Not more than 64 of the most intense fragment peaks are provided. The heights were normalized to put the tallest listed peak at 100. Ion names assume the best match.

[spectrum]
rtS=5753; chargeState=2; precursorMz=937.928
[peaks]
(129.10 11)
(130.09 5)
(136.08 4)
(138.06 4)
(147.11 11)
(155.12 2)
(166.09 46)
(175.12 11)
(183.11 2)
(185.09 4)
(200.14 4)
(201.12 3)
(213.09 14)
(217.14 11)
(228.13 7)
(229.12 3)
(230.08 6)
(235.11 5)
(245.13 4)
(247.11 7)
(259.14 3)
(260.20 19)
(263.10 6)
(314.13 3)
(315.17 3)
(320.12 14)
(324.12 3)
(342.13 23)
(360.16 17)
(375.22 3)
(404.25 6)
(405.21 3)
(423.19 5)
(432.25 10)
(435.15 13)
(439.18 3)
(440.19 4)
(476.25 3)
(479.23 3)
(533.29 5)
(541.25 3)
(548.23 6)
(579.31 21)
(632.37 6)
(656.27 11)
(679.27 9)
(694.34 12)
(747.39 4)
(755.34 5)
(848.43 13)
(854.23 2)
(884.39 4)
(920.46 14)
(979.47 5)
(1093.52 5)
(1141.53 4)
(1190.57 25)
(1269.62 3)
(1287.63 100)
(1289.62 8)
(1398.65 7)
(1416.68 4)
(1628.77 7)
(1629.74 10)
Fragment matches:
147.11 y1 +K
260.20 y2 +I
404.25 y4 +GS
533.29 y5 +E
632.37 y6 +V
747.39 y7 +D
848.43 y8 +T
979.47 y9 +M
1093.52 y10 +N
1190.57 y11 +P
1287.63 y12 +P
1416.68 y13 +E
247.11 b2 +VM(+15.99)
129.10 y1-H2O
130.09 y1-NH3
1269.62 y12-H2O
1398.65 y13-H2O
183.11 b2-CH4SO
324.12 int. PDE-H2O
342.13 int. PDE
439.18 int. PDEP
440.19 int. PPNM
656.27 int. PPNMTD
Suggested sequence: VM(+15.99)PDEPPNMTDVEGSIK
Reliability: confident
Bonds covered: 13 of 16; Protein: Putative tropomodulin (G4VJX4); Location: 179-195; Neutral mass: 1873.841 Da; Order taken from the database: V1-M2, P3-D4, G14-S15

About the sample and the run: Taxonomy: Schistosoma mansoni. Conditions of this sample: material: male head; time: adult, 45 days after mouse infection; sex: male. Protein cleavage by trypsin.